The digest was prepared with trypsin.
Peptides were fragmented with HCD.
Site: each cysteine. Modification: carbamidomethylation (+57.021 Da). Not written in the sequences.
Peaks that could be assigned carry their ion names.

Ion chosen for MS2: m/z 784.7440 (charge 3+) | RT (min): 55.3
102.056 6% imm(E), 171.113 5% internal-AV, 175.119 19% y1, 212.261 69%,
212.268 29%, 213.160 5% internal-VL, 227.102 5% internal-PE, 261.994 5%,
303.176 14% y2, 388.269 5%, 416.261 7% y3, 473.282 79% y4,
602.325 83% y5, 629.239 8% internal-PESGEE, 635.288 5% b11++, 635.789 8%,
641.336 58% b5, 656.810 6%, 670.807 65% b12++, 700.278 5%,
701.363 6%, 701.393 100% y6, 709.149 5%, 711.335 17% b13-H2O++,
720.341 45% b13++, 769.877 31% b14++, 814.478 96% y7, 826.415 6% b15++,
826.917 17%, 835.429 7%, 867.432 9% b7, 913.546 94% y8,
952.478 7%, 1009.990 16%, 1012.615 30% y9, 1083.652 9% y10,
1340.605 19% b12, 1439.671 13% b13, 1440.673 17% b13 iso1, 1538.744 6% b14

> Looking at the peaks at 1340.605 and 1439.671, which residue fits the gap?
Here the gap is 99.066, a match for valine (V) with its residue mass of 99.068.

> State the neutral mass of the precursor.
2351.210 Da, found by subtracting 1.00728 from the m/z and multiplying the difference by 3.

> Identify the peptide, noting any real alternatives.
VREQQPESGEEAVVLVEGLQR [99%]